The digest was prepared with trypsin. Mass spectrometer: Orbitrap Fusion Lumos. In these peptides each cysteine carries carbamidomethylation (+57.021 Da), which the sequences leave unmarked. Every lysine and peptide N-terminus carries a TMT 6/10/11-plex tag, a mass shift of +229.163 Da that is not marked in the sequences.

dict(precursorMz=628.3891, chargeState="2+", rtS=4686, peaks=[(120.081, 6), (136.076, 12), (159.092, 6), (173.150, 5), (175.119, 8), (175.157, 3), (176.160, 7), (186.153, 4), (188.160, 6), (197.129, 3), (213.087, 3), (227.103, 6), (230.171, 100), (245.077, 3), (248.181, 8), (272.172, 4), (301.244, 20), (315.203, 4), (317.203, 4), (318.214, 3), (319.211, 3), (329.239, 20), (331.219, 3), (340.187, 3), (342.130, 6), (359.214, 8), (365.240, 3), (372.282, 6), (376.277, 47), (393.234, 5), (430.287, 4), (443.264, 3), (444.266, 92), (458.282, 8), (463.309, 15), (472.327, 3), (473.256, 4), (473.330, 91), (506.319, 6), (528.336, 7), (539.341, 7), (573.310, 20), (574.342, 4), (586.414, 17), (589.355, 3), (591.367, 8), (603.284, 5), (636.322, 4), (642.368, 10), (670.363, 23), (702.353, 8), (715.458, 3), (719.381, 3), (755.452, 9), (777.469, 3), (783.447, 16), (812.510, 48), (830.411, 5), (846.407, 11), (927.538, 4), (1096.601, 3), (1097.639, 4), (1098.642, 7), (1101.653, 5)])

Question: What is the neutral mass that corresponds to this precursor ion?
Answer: 1254.764 Da. Working: subtract the proton mass 1.00728 from the m/z, then multiply by 2.

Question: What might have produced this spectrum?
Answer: VDPELPK, 99%

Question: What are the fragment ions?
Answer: int DP = 213.09, int PE = 227.10, whole tag = 230.17, a1 = 301.24, b1 = 329.24, int PEL = 340.19, int DPE = 342.13, y1 = 376.28, b2 = 444.27, y2 = 473.33, y3 = 586.41, a4 = 642.37, b4 = 670.36, y4 = 715.46, a5 = 755.45, b5 = 783.45, y5 = 812.51, y6 = 927.54

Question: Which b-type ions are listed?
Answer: b1, b2, b4 and b5.